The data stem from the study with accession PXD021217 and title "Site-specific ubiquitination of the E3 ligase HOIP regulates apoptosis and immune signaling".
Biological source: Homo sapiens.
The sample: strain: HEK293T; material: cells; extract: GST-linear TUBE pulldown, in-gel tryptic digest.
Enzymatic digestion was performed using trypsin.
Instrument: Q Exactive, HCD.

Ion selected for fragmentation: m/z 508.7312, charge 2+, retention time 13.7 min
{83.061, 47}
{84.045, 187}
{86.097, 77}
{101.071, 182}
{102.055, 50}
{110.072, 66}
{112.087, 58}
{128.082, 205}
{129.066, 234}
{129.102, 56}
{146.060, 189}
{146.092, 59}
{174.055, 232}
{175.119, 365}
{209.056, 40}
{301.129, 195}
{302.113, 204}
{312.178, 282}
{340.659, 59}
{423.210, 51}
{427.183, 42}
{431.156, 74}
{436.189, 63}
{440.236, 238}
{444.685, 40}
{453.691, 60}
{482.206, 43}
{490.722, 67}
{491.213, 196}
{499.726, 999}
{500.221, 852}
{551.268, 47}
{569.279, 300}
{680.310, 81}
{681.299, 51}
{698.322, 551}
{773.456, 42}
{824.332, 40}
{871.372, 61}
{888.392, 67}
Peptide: QW(kyn)EEQHR
Conf.: fairly high
PTMs: oxidation to kynurenine on W2
Molecular formula: C42H61N15O15
Monoisotopic mass: 1015.4472 Da
Error: +0.7 ppm
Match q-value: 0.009
Protein's organism: Homo sapiens
Order not shown by the fragments: none
Matched peaks:
175.119 → y1
312.178 → y2
440.236 → y3
569.279 → y4
698.322 → y5
888.392 → y6
423.210 → y3-NH3
551.268 → y4-H2O
680.310 → y5-H2O
681.299 → y5-NH3
340.659 → y5-H2O²⁺
871.372 → y6-NH3
436.189 → y6-NH3²⁺
301.129 → b2-H2O
302.113 → b2-NH3
431.156 → b3-NH3
824.332 → b6-H2O
101.071 → a1
499.726 → precursor-H2O²⁺
500.221 → precursor-NH3²⁺
84.045 → imm. E-H2O
102.055 → imm. E
110.072 → imm. H
112.087 → imm. R-NH3